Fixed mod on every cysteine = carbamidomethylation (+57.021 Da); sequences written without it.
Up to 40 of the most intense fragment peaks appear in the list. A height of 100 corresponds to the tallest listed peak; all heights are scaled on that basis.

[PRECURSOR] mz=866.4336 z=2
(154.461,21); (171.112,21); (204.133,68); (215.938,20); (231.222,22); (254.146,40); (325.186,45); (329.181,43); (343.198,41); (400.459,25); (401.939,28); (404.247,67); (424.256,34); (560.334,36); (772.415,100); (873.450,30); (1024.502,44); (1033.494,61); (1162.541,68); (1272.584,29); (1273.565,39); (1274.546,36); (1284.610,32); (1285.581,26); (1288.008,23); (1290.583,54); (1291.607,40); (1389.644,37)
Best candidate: IGTAVQECTPN[+0.9840]GVTVGK 0.98
Modifications: deamidation on N11; Calculated mass: 1730.8509 Da; Share of listed intensity explained: 72%; Source protein: NAD-disulfide oxidoreductase (BATR1942_13880, A0ABM5M0M1)
What each peak is: 204.13 y2 +GK; 404.25 y4 +TV; 560.33 y6 +GV; 772.42 y8 +PN[+0.9840]; 873.45 y9 +T; 1033.49 y10 +C; 1162.54 y11 +E; 1290.58 y12 +Q; 1389.64 y13 +V; 171.11 b2 +IG; 343.20 b4 +TA; 1272.58 y12-H2O; 1273.57 y12-NH3; 254.15 b3-H2O; 325.19 b4-H2O; 424.26 b5-H2O; 329.18 int(GTAV)

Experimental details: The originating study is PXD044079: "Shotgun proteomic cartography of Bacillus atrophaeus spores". Organism of origin: Bacillus atrophaeus ATCC 9372. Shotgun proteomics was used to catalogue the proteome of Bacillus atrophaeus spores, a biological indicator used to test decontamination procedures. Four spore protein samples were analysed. Recorded for this sample: strain: ATCC 9372; material: spores; extract: SDS-PAGE single band, trypsin digest. The peptides result from digestion with trypsin. MS instrument: Q Exactive HF.